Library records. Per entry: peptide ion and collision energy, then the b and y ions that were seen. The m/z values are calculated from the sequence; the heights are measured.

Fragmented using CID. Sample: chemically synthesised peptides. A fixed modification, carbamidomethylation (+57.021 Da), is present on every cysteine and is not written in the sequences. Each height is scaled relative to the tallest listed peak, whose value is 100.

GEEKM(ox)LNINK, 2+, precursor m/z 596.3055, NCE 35
187.071	5	b2
261.156	18	y2
316.114	4	b3
374.240	12	y3
438.752	19	y7²⁺
444.209	6	b4
466.231	2	b8²⁺
488.283	21	y4
503.273	100	y8²⁺
567.795	2	y9²⁺
591.244	1	b5
601.367	6	y5
704.328	12	b6
748.402	30	y6
818.371	12	b7
876.497	7	y7
931.455	20	b8
1005.540	4	y8
1045.498	13	b9

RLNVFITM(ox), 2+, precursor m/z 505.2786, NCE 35
166.053	20	y1
242.156	1	b4²⁺
267.101	77	y2
380.185	21	y3
384.235	4	b3
422.756	6	b7²⁺
483.304	38	b4
527.253	27	y4
626.322	3	y5
630.372	28	b5
743.456	100	b6
844.504	42	b7

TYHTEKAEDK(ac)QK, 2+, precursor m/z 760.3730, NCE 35
265.118	5	b2
275.171	4	y2
402.177	20	b3
416.203	5	b7²⁺
445.277	100	y3
503.225	11	b4
509.264	4	y8²⁺
560.304	44	y4
628.318	83	y10²⁺
632.267	37	b5
687.320	23	b11²⁺
709.849	10	y11²⁺
888.479	21	y7
960.442	16	b8
1017.521	10	y8
1075.469	61	b9
1118.569	19	y9
1255.628	9	y10
1373.633	4	b11

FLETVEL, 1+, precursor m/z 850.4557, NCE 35
261.160	5	b2
360.213	5	y3
390.202	15	b3
461.261	7	y4
491.250	13	b4
590.303	100	y5
703.387	7	y6
719.361	77	b6

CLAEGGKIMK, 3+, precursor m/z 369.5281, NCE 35
147.113	3	y1
274.122	7	b2
278.153	1	y2
288.681	1	y5²⁺
317.191	30	y6²⁺
345.159	3	b3
358.673	2	b7²⁺
381.713	3	y7²⁺
391.237	3	y3
415.215	2	b8²⁺
417.231	100	y8²⁺
474.202	20	b4
480.736	5	b9²⁺
633.375	5	y6
829.424	2	b8

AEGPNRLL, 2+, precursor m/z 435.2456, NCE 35
132.102	4	y1
201.087	39	b2
245.186	4	y2
258.108	9	b3
306.695	8	y5²⁺
335.206	76	y6²⁺
369.698	27	b7²⁺
399.727	6	y7²⁺
401.287	4	y3
469.204	1	b5
515.330	3	y4
612.383	16	y5
625.305	5	b6
669.404	100	y6
738.389	15	b7